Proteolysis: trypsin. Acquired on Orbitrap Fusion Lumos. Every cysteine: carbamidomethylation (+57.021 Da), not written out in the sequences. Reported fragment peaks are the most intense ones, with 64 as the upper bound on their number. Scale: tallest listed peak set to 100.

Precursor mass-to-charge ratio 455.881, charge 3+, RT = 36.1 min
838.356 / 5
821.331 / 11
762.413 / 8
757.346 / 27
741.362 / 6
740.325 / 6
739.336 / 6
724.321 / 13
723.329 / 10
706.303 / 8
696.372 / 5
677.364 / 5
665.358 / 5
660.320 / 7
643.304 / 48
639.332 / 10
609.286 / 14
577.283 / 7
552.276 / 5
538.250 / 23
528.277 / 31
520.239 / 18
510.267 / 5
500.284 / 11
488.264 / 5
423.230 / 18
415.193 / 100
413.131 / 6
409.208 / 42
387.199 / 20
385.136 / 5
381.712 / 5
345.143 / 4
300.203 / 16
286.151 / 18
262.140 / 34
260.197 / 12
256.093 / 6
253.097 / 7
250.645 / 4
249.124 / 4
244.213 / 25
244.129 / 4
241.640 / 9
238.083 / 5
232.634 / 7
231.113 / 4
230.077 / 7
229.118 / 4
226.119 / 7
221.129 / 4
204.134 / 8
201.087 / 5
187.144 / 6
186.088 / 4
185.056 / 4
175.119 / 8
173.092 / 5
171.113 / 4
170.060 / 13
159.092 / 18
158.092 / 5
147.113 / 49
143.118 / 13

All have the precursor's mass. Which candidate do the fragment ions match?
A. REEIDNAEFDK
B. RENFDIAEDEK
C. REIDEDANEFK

The answer is A, REEIDNAEFDK. Matched b and y ion counts: 12 for A, 2 for B and 6 for C.

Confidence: 0.99
Ion assignments:
| m/z | ion |
|---|---|
| 147.11 | y1 |
| 158.09 | int(NA-CO) |
| 173.09 | int(AE-CO) |
| 186.09 | int(NA) |
| 201.09 | int(AE) |
| 229.12 | int(ID) |
| 230.08 | int(DN) |
| 244.13 | y2-H2O |
| 262.14 | y2 |
| 286.15 | b2 |
| 387.20 | a3 |
| 409.21 | y3 |
| 415.19 | b3 |
| 500.28 | a4 |
| 510.27 | b4-H2O |
| 520.24 | y4-H2O |
| 528.28 | b4 |
| 538.25 | y4 |
| 609.29 | y5 |
| 643.30 | b5 |
| 706.30 | y6-NH3 |
| 723.33 | y6 |
| 739.34 | b6-H2O |
| 740.33 | b6-NH3 |
| 757.35 | b6 |
| 821.33 | y7-NH3 |
| 838.36 | y7 |